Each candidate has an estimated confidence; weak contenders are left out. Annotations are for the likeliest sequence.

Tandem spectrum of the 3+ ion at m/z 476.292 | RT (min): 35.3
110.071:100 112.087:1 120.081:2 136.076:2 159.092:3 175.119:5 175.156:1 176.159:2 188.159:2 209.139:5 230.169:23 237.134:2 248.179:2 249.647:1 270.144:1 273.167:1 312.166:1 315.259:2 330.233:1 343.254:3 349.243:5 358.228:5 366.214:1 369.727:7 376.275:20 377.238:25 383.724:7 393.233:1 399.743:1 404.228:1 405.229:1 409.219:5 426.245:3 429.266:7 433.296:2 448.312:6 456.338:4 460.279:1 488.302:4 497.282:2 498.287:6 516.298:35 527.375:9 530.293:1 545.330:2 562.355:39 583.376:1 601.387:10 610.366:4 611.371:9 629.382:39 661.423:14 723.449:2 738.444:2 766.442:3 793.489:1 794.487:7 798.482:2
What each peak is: 376.28 -> y1+ +K(+229.16); 562.36 -> y2+ +W; 661.42 -> y3+ +V; 798.48 -> y4+ +H; 399.74 -> y4++; 358.23 -> b1+ +(+229.16)-Q; 429.27 -> b2+ +A; 516.30 -> b3+ +S; 629.38 -> b4+ +L; 766.44 -> b5+ +H; 383.72 -> b5++; 545.33 -> y2-NH3+; 273.17 -> y2-NH3++; 498.29 -> b3-H2O+; 611.37 -> b4-H2O+; 330.23 -> a1+; 488.30 -> a3+; 601.39 -> a4+; 738.44 -> a5+; 209.14 -> internal HV-CO; 237.13 -> internal HV; 409.22 -> internal ASLH; 110.07 -> immonium H; 159.09 -> immonium W; 230.17 -> intact tag
Sequences that fit:
#1 (+229.16)-QASLHVWK(+229.16)	0.99
PTMs: a TMT 6/10/11-plex tag on the N-terminus and a TMT 6/10/11-plex tag on K8
Elemental formula: C61[13C]8H109N15[15N]2O15
Theoretical neutral mass: 1425.8498 Da
Explained intensity: 75%
Backbone bonds with an ion: 7 of 7
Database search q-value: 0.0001
From protein: Stalled ribosome sensor GCN1 (GCN1, Q92616)
Residues: 1902-1909
Neutral mass: 1425.854 Da
Order not shown by the fragments: none

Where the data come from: The sample comes from Homo sapiens. The digest was prepared with trypsin. MS/MS on Q Exactive, fragmentation by HCD.